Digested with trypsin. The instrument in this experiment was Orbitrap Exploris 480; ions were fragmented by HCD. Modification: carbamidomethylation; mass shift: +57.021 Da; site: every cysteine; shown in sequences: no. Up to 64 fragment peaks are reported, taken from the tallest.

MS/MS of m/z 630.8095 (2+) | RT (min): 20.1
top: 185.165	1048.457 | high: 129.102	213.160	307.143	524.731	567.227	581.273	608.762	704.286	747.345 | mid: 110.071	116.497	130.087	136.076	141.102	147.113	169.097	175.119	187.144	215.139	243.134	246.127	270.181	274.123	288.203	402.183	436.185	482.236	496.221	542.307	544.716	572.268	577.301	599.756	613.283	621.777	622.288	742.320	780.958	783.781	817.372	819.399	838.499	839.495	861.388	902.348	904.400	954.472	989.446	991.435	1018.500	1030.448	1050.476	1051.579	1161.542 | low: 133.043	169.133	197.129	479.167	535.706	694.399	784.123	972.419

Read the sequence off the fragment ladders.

The uncharged mass of the precursor at m/z 630.8095 (2+) is 1259.604 Da.

y ladder (C-terminus first), start = water + proton (19.018):
y1 147.113: +128.095 = K
y2 307.143: +160.030 = C(+57.02)
y3 436.185: +129.042 = E
y4 567.227: +131.042 = M
y5 704.286: +137.059 = H
y6 817.372: +113.086 = L/I
y7 904.400: +87.028 = S
y8 991.435: +87.035 = S
y9 1048.457: +57.022 = G
y10 1161.542: +113.085 = L/I
Going from the last y ion to the whole peptide (MH+): 99.07 = V

b fragments, read from the N-terminus, starting with one proton (1.007):
b2 213.160: +212.153 = a gap that fits L/I + V (order open)
b3 270.181: +57.021 = G
b ion 954.472: +684.291 = an unassigned stretch
Remaining mass between the last b ion and MH+ - H2O: 288.13 = a gap that fits C(+57.02) + K (order open)

The sequence assigned to this spectrum is VLGSSIHMECK, and its computed mass is 1259.600 Da. The ladders do not distinguish L from I.

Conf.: confident, 99%
Ion assignments: 147.11 [y_1 +K] | 307.14 [y_2 +C] | 436.19 [y_3 +E] | 567.23 [y_4 +M] | 704.29 [y_5 +H] | 817.37 [y_6 +I] | 904.40 [y_7 +S] | 991.44 [y_8 +S] | 496.22 [y_8(2+)] | 1048.46 [y_9 +G] | 524.73 [y_9(2+)] | 1161.54 [y_10 +L] | 581.27 [y_10(2+)] | 213.16 [b_2 +VL] | 270.18 [b_3 +G] | 954.47 [b_9] | 129.10 [y_1-H2O] | 130.09 [y_1-NH3] | 1030.45 [y_9-H2O] | 572.27 [y_10-H2O(2+)] | 185.17 [a_2] | 110.07 [immonium H] | 133.04 [immonium C(cam)]
Another precursor seems to contribute: CLQNPCSDIR, charge 2, m/z 631.79; its peaks: 175.12 [y_1] | 274.12 [b_2] | 288.20 [y_2] | 402.18 [b_3] | 747.35 [y_6] | 861.39 [y_7] | 989.45 [y_8]